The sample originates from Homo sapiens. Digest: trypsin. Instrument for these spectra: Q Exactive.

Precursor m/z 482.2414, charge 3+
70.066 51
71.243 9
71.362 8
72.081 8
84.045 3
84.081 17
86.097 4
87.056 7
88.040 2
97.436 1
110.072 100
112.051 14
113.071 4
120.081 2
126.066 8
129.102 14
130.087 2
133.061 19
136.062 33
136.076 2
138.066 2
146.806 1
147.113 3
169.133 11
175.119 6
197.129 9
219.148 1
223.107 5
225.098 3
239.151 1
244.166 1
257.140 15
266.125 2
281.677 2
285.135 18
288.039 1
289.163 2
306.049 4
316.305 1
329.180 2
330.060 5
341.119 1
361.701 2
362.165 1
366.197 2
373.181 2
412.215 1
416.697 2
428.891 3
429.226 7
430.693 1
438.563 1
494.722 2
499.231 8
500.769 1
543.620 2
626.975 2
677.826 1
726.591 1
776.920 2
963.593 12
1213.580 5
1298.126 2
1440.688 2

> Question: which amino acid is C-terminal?
Asparagine, i.e. N.

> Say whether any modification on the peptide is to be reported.
Modifications to report: none.

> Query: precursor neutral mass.
Evaluating 3 × (m/z − 1.00728) gives 1443.702 Da.

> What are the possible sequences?
HFVDSHHQKPVN (firm)

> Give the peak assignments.
y1 +N 133.061 | y3 +PV 329.180 | y6^2+ +HQK 361.701 | b2 +HF 285.135 | b4 +VD 499.231 | b6^2+ +SH 362.165 | b7^2+ +H 430.693 | b8^2+ +Q 494.722 | b10 +KP 1213.580 | b3-18 366.197 | a2 257.140 | int PV-28 169.133 | int PV 197.129 | int SH 225.098 | int HQ 266.125 | P immonium 70.066 | V immonium 72.081 | Q-17 immonium 84.045 | K-17 immonium 84.081 | N immonium 87.056 | D immonium 88.040 | H immonium 110.072 | F immonium 120.081

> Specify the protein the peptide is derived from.
Staphylococcal nuclease domain-containing protein 1 (SND1, Q7KZF4), residues 185 to 196.

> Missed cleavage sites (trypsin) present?
None were missed.

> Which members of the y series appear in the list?
y1, y3 and y6.

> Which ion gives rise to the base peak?
m/z 110.072 is identified as H immonium, representing the immonium ion of histidine.